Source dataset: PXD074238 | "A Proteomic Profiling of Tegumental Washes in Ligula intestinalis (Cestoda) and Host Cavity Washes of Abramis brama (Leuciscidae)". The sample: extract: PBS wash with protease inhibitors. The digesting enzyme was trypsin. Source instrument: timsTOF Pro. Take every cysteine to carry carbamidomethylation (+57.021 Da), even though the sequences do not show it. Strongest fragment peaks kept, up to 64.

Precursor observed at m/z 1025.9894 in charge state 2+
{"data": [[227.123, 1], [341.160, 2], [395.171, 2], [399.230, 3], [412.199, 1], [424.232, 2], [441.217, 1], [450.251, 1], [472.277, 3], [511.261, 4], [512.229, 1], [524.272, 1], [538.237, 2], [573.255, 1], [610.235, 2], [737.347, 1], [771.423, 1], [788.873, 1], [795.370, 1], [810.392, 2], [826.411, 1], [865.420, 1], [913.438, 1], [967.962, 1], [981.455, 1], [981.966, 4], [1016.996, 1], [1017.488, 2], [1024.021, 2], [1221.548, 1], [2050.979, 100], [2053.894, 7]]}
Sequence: YVSSGDKGAAAGESLFVANHA (prob. 90%)
Error: -5.5 ppm
Explained intensity: 11%
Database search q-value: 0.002
Precursor neutral mass: 2049.964 Da
Residues the ladder does not order: Y1-K7, G8-A9, A10-S14, L15-F16, N19-H20
What each peak is: 341.160 [y_3], 395.171 [y_4-NH3], 412.199 [y_4], 511.261 [y_5], 737.347 [b_7], 771.423 [y_7], 865.420 [b_9], 981.455 [b_20^2], 1016.996 [p-H2O^2], 1017.488 [p-NH3^2]